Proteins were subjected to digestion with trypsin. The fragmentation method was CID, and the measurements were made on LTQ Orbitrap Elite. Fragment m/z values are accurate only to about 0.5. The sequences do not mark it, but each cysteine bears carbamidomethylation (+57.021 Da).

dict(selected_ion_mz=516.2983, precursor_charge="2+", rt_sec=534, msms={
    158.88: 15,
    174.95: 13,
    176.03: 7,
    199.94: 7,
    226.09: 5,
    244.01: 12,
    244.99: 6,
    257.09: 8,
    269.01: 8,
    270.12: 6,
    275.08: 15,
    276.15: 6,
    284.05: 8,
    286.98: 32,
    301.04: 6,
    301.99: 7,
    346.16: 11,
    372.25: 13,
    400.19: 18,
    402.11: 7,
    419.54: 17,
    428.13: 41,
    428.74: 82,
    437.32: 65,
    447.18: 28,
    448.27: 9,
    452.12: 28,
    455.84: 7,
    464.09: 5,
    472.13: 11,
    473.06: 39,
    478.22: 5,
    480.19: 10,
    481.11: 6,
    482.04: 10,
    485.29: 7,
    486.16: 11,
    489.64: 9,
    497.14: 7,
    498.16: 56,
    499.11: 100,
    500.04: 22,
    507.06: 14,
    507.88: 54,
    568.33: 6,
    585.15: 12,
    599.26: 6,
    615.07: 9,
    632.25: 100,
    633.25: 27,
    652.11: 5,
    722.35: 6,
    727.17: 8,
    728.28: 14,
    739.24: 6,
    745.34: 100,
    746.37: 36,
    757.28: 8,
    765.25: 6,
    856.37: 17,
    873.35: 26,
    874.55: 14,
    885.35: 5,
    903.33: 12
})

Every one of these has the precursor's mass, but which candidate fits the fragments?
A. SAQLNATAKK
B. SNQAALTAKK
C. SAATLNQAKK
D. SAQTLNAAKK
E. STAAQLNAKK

Selected: A, SAQLNATAKK.

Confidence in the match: confident, 99%
Fragment annotation: 158.88 = b(2)+; 257.09 = y(2)-H2O+; 269.01 = b(3)-H2O+; 275.08 = y(2)+; 286.98 = b(3)+; 346.16 = y(3)+; 400.19 = b(4)+; 437.32 = y(8)++; 447.18 = y(4)+; 448.27 = y(4)+ iso1; 473.06 = y(9)++; 486.16 = a(5)+; 497.14 = b(5)-NH3+; 507.06 = precursor-H2O++; 585.15 = b(6)+; 632.25 = y(6)+; 633.25 = y(6)+ iso1; 728.28 = y(7)-NH3+; 739.24 = b(8)-H2O+; 745.34 = y(7)+; 746.37 = y(7)+ iso1; 757.28 = b(8)+; 856.37 = y(8)-NH3+; 873.35 = y(8)+; 885.35 = b(9)+